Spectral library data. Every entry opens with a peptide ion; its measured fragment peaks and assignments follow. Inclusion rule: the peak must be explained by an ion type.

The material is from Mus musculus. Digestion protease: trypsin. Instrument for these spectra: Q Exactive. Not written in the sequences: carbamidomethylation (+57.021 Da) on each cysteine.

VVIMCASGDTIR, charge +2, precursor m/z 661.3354
(158.093, 54) y1-NH3+
(171.149, 601) a2+
(175.119, 619) y1+
(199.144, 949) b2+
(213.159, 61) int. VI
(215.139, 105) int. TI
(312.228, 317) b3+
(389.251, 256) y3+
(504.279, 83) y4+
(561.301, 135) y5+
(648.330, 537) y6+
(719.367, 876) y7+
(1010.441, 999) y9+
(1123.530, 555) y10+
Est. probability: 99%

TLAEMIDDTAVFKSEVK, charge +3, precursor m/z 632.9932
(155.081, 57) int. TA-H2O
(157.133, 56) int. LA-CO
(173.092, 92) int. TA
(185.128, 59) int. LA
(187.144, 999) a2+
(201.086, 353) int. AE
(215.139, 334) b2+
(246.180, 87) y2+
(286.175, 59) b3+
(332.127, 195) int. AEM
(590.354, 83) y5+
(737.416, 154) y6+
(836.479, 64) y7+
(907.521, 80) y8+
(1238.616, 320) y11+
(1351.700, 87) y12+
Est. probability: 99%

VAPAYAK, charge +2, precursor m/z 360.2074
(171.112, 390) b2+
(200.139, 46) y2-H2O+
(218.149, 425) y2+
(275.154, 833) y5++
(332.159, 633) int. PAY
(381.212, 576) y3+
(403.197, 361) int. APAY
(452.249, 627) y4+
(549.300, 999) y5+
(620.340, 93) y6+
Est. probability: 99%